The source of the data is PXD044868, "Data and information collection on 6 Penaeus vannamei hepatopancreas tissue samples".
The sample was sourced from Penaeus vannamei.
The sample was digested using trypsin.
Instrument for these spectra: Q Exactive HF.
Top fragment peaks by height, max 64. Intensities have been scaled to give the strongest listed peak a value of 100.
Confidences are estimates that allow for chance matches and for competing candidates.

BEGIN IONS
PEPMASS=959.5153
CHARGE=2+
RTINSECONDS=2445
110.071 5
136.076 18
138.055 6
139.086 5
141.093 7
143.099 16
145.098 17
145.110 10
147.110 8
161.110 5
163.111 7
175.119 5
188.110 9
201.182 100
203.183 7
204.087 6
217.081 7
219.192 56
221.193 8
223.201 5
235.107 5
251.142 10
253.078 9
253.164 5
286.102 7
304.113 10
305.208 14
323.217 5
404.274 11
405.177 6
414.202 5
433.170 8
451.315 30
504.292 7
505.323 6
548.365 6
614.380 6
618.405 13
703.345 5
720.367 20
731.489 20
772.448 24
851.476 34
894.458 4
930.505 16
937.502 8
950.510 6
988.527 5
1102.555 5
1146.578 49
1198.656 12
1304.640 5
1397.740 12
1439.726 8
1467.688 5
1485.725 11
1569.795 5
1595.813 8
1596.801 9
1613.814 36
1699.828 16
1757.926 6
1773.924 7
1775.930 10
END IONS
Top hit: TDSFLRPLTDGTYK[+304.2054]
Estimated confidence: almost certain, 99%
Mods: an iTRAQ 8-plex tag on K14
Elemental formula: C79[13C]7H136N21[15N]O27
Matched intensity: 33%
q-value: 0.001
Species: Penaeus vannamei
Neutral mass: 1917.016 Da
Order taken from the database: T1-D2, F4-R6, P7-L8, T9-D10, G11-T12
Fragment matches: y1 +K[+304.2054] (451.315); y2 +Y (614.380); y4 +GT (772.448); y6 +TD (988.527); y8 +PL (1198.656); y12++ (851.476); b2 +TD (217.081); b3 +S (304.113); b6 +FLR (720.367); b8 +PL (930.505); b10 +TD (1146.578); b12 +GT (1304.640); b3-H2O (286.102); b4-H2O (433.170); b6-NH3 (703.345); parent-H2O++ (950.510); int. SFLR (504.292); imm. Y (136.076)